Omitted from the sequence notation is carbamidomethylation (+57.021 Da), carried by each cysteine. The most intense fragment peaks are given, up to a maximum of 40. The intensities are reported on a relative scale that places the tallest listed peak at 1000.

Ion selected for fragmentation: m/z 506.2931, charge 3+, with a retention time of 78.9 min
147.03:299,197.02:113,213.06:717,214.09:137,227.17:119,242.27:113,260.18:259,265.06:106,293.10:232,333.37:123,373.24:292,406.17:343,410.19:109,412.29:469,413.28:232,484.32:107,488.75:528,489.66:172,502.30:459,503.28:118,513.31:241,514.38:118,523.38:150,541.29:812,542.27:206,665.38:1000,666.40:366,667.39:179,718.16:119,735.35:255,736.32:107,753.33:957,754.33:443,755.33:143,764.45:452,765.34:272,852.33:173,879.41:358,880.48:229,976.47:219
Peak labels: 147.03 = y1 +K, 260.18 = y2 +L, 373.24 = y3 +L, 502.30 = y4 +E, 665.38 = y5 +Y, 333.37 = y5(2+), 764.45 = y6 +V, 879.41 = y7 +D, 976.47 = y8 +P, 488.75 = y8(2+), 412.29 = b4, 541.29 = b5 +E, 753.33 = b7 +PD, 852.33 = b8 +V, 484.32 = y4-H2O, 523.38 = b5-H2O, 735.35 = b7-H2O, 513.31 = a5, 242.27 = b2 or y2-H2O, 503.28 = y4 M+1, 542.27 = b5 M+1, 666.40 = y5 M+1, 736.32 = b7-H2O M+1, 754.33 = b7 M+1, 765.34 = y6 M+1, 880.48 = y7 M+1
Possible peptides: {"KLGLEPDVYELLK": "99%"}
Modifications: none
Theoretical neutral mass: 1515.8548 Da
Precursor mass error: +1.7 ppm
Intensity explained: 76%
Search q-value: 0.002
Protein match: Glutamate dehydrogenase (gluD, D6GU59)
Precursor neutral mass: 1515.857 Da
Termini: one end was not made by the enzyme

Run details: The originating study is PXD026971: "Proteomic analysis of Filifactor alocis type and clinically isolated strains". The sample was taken from Filifactor alocis. Conditions of this sample: material: cells; medium: fastidious anaerobe agar; time: 3 days; extract: tryptic digest (PreOmics iST). Peptides were generated by digestion with trypsin. Spectra were recorded on Orbitrap Fusion using HCD fragmentation. Expect fragment mass errors of up to 0.5 m/z.